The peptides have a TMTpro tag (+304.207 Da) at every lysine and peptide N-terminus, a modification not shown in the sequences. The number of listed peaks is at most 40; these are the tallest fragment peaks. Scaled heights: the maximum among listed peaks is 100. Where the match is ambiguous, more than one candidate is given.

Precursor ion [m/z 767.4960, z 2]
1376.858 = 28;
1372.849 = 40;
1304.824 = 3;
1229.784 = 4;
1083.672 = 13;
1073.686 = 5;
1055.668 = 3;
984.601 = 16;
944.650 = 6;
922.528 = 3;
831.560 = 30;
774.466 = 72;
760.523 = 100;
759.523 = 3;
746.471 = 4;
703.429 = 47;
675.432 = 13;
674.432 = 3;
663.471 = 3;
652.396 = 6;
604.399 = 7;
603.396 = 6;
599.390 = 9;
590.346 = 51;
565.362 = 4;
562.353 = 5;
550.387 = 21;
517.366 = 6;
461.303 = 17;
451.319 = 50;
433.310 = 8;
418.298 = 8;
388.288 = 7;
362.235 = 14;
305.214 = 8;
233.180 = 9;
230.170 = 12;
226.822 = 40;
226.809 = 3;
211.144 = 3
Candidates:
  GVEIAPLVK (99%)
Mods: only the fixed ones | Formula: C59[13C]14H126N12[15N]4O18 | Intensity explained: 71% | From protein: Putative disulphide-isomerase (Bd1341, Q6MNB8) | Taxon: Bdellovibrio bacteriovorus | Measured neutral mass: 1532.977 Da | Residues whose order the peaks leave open: none
Identified fragments: {"int. PL": 211.14, "cleaved tag": 305.21, "b1": 362.24, "a2": 433.31, "y1": 451.32, "b2": 461.30, "y2": 550.39, "a3": 562.35, "b3": 590.35, "y3": 663.47, "a4": 675.43, "b4": 703.43, "a5": 746.47, "y4": 760.52, "b5": 774.47, "y5": 831.56, "y6": 944.65, "b7": 984.60, "y7-H2O": 1055.67, "y7": 1073.69, "b8": 1083.67}

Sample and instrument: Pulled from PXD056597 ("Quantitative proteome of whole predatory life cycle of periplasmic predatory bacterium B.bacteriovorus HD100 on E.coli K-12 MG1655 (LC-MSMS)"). The biological material was derived from Bdellovibrio bacteriovorus HD100. Sample details: strain: HD100 and K-12 MG1655; material: cell pellet; genotype: wild type; medium: Ca/HEPES buffer. The enzyme used for digestion was trypsin. Recorded on Orbitrap Fusion Lumos.